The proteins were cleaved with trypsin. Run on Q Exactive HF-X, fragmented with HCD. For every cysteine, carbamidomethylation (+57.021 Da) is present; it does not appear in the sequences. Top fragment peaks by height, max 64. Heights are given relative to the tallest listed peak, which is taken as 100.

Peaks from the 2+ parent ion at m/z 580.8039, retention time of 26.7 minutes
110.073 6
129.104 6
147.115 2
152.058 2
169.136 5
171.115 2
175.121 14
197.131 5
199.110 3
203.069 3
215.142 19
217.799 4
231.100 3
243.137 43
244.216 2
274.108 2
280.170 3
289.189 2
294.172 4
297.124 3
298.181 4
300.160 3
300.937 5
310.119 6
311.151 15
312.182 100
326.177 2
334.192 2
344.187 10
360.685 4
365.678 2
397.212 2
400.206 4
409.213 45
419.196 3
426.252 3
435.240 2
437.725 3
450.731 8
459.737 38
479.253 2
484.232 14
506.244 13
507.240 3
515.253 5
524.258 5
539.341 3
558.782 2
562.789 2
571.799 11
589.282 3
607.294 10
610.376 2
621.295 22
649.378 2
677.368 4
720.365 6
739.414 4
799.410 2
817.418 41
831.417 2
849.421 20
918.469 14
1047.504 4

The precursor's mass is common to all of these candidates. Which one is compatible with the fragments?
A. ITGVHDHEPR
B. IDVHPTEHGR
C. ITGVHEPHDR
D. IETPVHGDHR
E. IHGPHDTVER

Answer: D (IETPVHGDHR).

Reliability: very strong
Fragment assignments: {"312.182": "y2", "409.213": "y7²⁺", "243.137": "b2", "817.418": "y7", "459.737": "y8²⁺", "621.295": "y5", "849.421": "b8", "215.142": "a2", "311.151": "y5²⁺", "918.469": "y8", "484.232": "y4", "175.121": "y1", "506.244": "internal PVHGD", "571.799": "parent-H2O²⁺", "344.187": "b3", "450.731": "y8-H2O²⁺", "720.365": "y6", "110.073": "immonium H", "310.119": "internal HGD", "515.253": "y9-H2O²⁺", "169.136": "internal PV-CO", "524.258": "y9²⁺", "197.131": "internal PV", "294.172": "y2-H2O", "677.368": "b6", "400.206": "y7-H2O²⁺", "298.181": "internal TPV", "360.685": "y6²⁺", "1047.504": "y9", "231.100": "internal ET", "199.110": "internal TP", "280.170": "internal TPV-H2O", "831.417": "b8-H2O", "435.240": "internal TPVH", "326.177": "b3-H2O", "649.378": "a6", "799.410": "y7-H2O", "171.115": "internal TP-CO", "334.192": "internal PVH"}